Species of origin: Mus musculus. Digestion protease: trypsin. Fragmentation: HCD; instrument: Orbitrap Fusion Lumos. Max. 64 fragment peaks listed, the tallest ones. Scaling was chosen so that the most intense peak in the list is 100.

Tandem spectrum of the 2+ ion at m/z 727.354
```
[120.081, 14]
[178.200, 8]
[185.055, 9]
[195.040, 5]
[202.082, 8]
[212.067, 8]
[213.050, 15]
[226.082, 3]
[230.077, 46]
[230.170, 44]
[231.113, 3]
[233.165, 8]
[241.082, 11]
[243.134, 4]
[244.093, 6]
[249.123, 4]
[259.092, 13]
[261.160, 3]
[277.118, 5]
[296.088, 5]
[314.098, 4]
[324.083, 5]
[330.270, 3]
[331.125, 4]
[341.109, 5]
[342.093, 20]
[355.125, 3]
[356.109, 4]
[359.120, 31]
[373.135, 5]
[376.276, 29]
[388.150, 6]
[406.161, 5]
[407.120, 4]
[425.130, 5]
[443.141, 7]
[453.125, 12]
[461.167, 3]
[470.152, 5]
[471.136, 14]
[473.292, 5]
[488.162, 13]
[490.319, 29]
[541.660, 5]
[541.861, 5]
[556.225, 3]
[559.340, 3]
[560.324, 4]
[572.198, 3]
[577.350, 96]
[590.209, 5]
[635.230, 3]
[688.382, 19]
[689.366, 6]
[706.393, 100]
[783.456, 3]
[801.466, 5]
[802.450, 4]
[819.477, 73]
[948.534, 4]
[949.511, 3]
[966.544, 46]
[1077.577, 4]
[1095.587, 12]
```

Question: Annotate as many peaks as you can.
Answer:
y(1) +K(tmt) 376.276
y(2) +N 490.319
y(3) +S 577.350
y(4) +E 706.393
y(5) +L 819.477
y(6) +F 966.544
y(7) +E 1095.587
b(2) +DN 230.077
b(3) +E 359.120
b(4) +E 488.162
b(5) +F 635.230
y(2)-NH3 473.292
y(3)-H2O 559.340
y(3)-NH3 560.324
y(4)-H2O 688.382
y(4)-NH3 689.366
y(5)-H2O 801.466
y(5)-NH3 802.450
y(6)-H2O 948.534
y(6)-NH3 949.511
y(7)-H2O 1077.577
b(2)-H2O 212.067
b(2)-NH3 213.050
b(3)-H2O 341.109
b(3)-NH3 342.093
b(4)-H2O 470.152
b(4)-NH3 471.136
a(2) 202.082
a(3) 331.125
int. NE-H2O 226.082
int. FL-CO 233.165
int. EE-H2O 241.082
int. LE 243.134
int. NE 244.093
int. EF-CO 249.123
int. EE 259.092
int. FL 261.160
int. EF 277.118
int. NEE-H2O 355.125
int. NEE 373.135
int. EEF-H2O 388.150
int. EEF 406.161
imm. F 120.081
whole tag 230.170

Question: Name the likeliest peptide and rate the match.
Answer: DNEEFLESNK(tmt) (confidence 99%)

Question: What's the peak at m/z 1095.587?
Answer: m/z 1095.587 corresponds to y(7), i.e. the last 7 residues (EFLESNK), charge 1+.

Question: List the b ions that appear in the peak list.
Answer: b2, b3, b4 and b5.

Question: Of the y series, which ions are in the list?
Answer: y1, y2, y3, y4, y5, y6 and y7.